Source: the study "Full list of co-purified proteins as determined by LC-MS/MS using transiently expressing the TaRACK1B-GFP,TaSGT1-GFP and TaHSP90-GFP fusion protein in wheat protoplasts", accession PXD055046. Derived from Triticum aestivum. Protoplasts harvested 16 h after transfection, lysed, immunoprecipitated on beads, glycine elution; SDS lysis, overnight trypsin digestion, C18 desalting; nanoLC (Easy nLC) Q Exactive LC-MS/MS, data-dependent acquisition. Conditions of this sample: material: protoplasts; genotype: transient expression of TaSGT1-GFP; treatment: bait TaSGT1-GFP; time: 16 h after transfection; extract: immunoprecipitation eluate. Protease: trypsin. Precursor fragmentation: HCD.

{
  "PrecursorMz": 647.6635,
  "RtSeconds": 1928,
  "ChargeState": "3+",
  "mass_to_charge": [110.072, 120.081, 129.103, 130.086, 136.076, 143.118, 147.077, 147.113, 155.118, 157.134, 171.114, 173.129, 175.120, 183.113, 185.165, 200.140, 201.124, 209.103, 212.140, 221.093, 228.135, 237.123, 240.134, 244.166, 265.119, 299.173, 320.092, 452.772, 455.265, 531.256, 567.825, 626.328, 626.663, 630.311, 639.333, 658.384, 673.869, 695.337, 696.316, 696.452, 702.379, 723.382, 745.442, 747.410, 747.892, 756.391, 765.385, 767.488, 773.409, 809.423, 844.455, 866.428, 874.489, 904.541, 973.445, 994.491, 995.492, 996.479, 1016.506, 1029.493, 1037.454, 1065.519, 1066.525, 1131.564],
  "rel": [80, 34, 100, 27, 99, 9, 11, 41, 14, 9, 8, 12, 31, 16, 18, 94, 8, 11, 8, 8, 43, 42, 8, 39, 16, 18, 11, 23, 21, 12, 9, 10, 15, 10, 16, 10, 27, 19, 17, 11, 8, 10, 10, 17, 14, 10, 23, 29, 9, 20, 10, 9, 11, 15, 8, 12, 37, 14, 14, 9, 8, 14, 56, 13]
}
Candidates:
1. DGM[+15.9949]KFPDMVHALKPNPK [99%]
Mods: oxidation on M3; Elemental formula: C86H137N23O24S2; Monoisotopic mass: 1939.9648 Da; Precursor error: +2.0 ppm; Share of listed intensity explained: 42%; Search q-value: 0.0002; Measured neutral mass: 1939.969 Da
Labelled peaks: immonium H = 110.072, immonium F = 120.081, y1-H2O = 129.103, y1-NH3 = 130.086, y1 = 147.113, y4++ = 228.135, y2 = 244.166, b3 = 320.092, y8++ = 452.772, y4 = 455.265, b5-CH4SO = 531.256, y10++ = 567.825, precursor-CH4SO+++ = 626.328, precursor-CH4SO+++ isotope = 626.663, y12++ = 673.869, y6 = 696.452, y13++ = 747.410, y7 = 767.488, y8 = 904.541, b9-CH4SO = 973.445, b9 = 1037.454